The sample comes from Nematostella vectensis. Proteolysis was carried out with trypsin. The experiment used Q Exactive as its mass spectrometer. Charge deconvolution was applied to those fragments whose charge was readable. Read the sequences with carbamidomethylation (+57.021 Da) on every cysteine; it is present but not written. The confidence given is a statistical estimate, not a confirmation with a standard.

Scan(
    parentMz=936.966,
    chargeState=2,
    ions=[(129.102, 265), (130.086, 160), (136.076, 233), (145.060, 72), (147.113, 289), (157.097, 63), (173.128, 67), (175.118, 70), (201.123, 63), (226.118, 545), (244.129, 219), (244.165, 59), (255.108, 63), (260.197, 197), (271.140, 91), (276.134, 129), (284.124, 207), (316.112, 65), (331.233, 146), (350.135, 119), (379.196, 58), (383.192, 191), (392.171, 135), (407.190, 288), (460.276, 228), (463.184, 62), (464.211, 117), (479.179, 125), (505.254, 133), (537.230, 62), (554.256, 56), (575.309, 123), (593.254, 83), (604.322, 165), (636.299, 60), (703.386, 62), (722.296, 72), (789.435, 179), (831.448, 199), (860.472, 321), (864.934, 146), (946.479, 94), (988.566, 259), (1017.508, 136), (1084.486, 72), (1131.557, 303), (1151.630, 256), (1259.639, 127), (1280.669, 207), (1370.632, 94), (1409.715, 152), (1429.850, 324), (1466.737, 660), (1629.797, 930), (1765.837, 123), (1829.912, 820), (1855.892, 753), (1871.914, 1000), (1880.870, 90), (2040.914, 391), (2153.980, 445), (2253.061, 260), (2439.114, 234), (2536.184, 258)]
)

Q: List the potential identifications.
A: (carb)-TVYGEEYKATLDEALK
Certainty: good

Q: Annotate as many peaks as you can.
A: 129.102 is y1-H2O, 130.086 is y1-NH3, 136.076 is Imm-Y, 145.060 is b1, 147.113 is y1, 226.118 is b2-H2O, 244.129 is b2, 260.197 is y2, 316.112 is internal GEE, 331.233 is y3, 350.135 is internal YGE, 379.196 is a3, 407.190 is b3, 460.276 is y4, 464.211 is b4, 479.179 is internal YGEE, 575.309 is y5, 593.254 is b5, 722.296 is b6, 789.435 is y7, 860.472 is y8, 864.934 is y15²⁺, 988.566 is y9, 1084.486 is b9, 1151.630 is y10, 1280.669 is y11, 1409.715 is y12, 1466.737 is y13, 1629.797 is y14

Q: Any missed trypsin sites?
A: Count: 1. Location: after K8.

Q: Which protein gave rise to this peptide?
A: Amidohydrolase 3 domain-containing protein (NEMVEDRAFT_v1g202708, A7RVE1), residues 481 to 496 (other genes whose proteins hold it: 2).